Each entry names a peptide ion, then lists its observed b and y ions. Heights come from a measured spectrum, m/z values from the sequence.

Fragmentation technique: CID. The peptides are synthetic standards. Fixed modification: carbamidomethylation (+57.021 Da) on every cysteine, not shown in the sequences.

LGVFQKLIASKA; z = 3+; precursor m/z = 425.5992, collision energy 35
171.113 = 0.100 "b2"
218.150 = 0.030 "y2"
245.155 = 0.090 "y5(2+)"
270.181 = 0.180 "b3"
301.697 = 0.050 "y6(2+)"
305.182 = 0.110 "y3"
337.205 = 0.030 "b6(2+)"
365.745 = 0.050 "y7(2+)"
376.219 = 0.840 "y4"
393.747 = 0.250 "b7(2+)"
417.250 = 0.100 "b4"
429.774 = 0.020 "y8(2+)"
450.289 = 0.160 "b8(2+)"
485.808 = 0.040 "b9(2+)"
489.303 = 0.490 "y5"
503.308 = 0.970 "y9(2+)"
529.324 = 0.030 "b10(2+)"
545.308 = 0.130 "b5"
552.842 = 0.670 "y10(2+)"
581.353 = 1.000 "y11(2+)"
593.371 = 0.050 "b11(2+)"
602.387 = 0.120 "y6"
673.403 = 0.120 "b6"
730.482 = 0.030 "y7"
786.487 = 0.210 "b7"
858.541 = 0.020 "y8"
899.571 = 0.020 "b8"

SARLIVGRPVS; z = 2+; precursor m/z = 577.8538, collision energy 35
271.176 = 0.010 "b5(2+)"
302.171 = 0.090 "y3"
315.178 = 0.150 "b3"
349.221 = 0.010 "b7(2+)"
427.272 = 0.660 "b8(2+)"
428.262 = 0.230 "b4"
458.272 = 0.040 "y4"
475.798 = 0.130 "b9(2+)"
498.819 = 0.090 "y9(2+)"
515.294 = 0.270 "y5"
525.333 = 1.000 "b10(2+)"
534.338 = 0.420 "y10(2+)"
541.346 = 0.190 "b5"
614.362 = 0.280 "y6"
640.414 = 0.230 "b6"
697.436 = 0.110 "b7"
727.446 = 0.320 "y7"
840.530 = 0.390 "y8"
853.537 = 0.080 "b8"
950.589 = 0.030 "b9"

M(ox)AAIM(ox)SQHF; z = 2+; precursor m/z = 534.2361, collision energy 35
166.086 = 0.038 "y1"
219.080 = 0.528 "b2"
290.117 = 0.642 "b3"
303.145 = 0.113 "y2"
333.139 = 0.019 "y5(2+)"
389.681 = 0.038 "y6(2+)"
403.201 = 0.283 "b4"
425.200 = 0.113 "y7(2+)"
431.204 = 0.076 "y3"
451.697 = 0.585 "b8(2+)"
460.718 = 0.226 "y8(2+)"
518.236 = 0.434 "y4"
550.236 = 0.094 "b5"
637.268 = 0.038 "b6"
665.271 = 0.830 "y5"
765.327 = 0.038 "b7"
778.355 = 1.000 "y6"
849.392 = 0.830 "y7"
902.386 = 0.038 "b8"
920.429 = 0.076 "y8"

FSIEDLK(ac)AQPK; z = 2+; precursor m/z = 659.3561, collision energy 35
235.108 = 0.070 "b2"
244.166 = 0.630 "y2"
348.192 = 0.040 "b3"
372.224 = 0.360 "y3"
443.261 = 0.740 "y4"
477.234 = 0.190 "b4"
485.764 = 0.030 "y8(2+)"
542.306 = 0.730 "y9(2+)"
586.303 = 0.080 "b10(2+)"
592.261 = 0.150 "b5"
613.367 = 0.650 "y5"
705.345 = 0.140 "b6"
726.451 = 0.370 "y6"
841.478 = 0.940 "y7"
875.451 = 0.300 "b7"
946.488 = 0.380 "b8"
970.520 = 0.960 "y8"
1074.547 = 1.000 "b9"
1083.604 = 0.300 "y9"
1170.636 = 0.060 "y10"
1171.599 = 0.050 "b10"

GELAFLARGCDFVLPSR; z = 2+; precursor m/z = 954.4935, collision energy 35
359.204 = 0.070 "y3"
371.193 = 0.010 "b4"
472.288 = 0.060 "y4"
571.356 = 0.020 "y5"
603.806 = 0.050 "y10(2+)"
695.867 = 0.010 "y12(2+)"
702.382 = 0.030 "b7"
718.425 = 1.000 "y6"
769.401 = 0.010 "y13(2+)"
804.919 = 0.020 "y14(2+)"
833.452 = 0.020 "y7"
858.483 = 0.080 "b8"
861.461 = 0.430 "y15(2+)"
925.983 = 0.010 "y16(2+)"
993.482 = 0.020 "y8"
1050.504 = 0.170 "y9"
1075.535 = 0.010 "b10"
1190.562 = 1.000 "b11"
1337.631 = 0.030 "b12"
1436.699 = 0.060 "b13"
1549.783 = 0.200 "b14"
1733.868 = 0.020 "b16"

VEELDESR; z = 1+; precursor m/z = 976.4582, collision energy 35
358.161 = 0.060 "b3"
391.194 = 0.570 "y3"
471.245 = 0.040 "b4"
506.221 = 0.050 "y4"
586.272 = 0.050 "b5"
619.305 = 0.640 "y5"
715.314 = 0.030 "b6"
748.347 = 1.000 "y6"
802.346 = 0.040 "b7"
877.390 = 0.030 "y7"